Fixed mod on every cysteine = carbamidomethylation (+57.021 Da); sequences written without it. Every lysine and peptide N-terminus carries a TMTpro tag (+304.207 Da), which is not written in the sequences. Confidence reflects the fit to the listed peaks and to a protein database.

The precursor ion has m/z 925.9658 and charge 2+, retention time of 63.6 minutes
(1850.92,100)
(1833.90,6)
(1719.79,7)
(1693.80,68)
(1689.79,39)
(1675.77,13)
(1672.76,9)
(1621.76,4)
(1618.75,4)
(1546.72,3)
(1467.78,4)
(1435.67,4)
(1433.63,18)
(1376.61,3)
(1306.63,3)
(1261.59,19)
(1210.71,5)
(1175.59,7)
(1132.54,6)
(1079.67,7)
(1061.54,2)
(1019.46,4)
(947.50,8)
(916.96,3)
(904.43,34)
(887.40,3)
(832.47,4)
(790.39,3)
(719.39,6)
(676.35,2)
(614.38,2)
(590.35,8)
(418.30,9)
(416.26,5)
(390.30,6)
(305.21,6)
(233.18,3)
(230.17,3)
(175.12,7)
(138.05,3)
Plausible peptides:
  IGDELDNNMELQR (confidence 99%)
Elemental formula: C70[13C]7H128N20[15N]2O28S | Intensity explained: 60% | Backbone bonds with an ion: 11 of 12 | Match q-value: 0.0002 | Measured neutral mass: 1849.917 Da | Residues whose order the peaks leave open: L11-Q12
Identified fragments: 175.12 [y1], 305.21 [whole tag], 390.30 [a1], 416.26 [y3], 418.30 [b1], 590.35 [b3], 676.35 [y5], 719.39 [b4], 790.39 [y6], 832.47 [b5], 887.40 [y7-NH3], 904.43 [y7], 916.96 [prec-H2O 2+], 947.50 [b6], 1019.46 [y8], 1061.54 [b7], 1132.54 [y9], 1175.59 [b8], 1261.59 [y10], 1306.63 [b9], 1376.61 [y11], 1433.63 [y12], 1435.67 [b10], 1850.92 [prec]

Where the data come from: The sample is from Rattus norvegicus. Sample details: material: hippocampus; time: aged (70 weeks old at start); tmt mix: ethanol gavage and water gavage rats; fraction: 10. Proteolytic enzyme: trypsin. Instrument for these spectra: Q Exactive HF.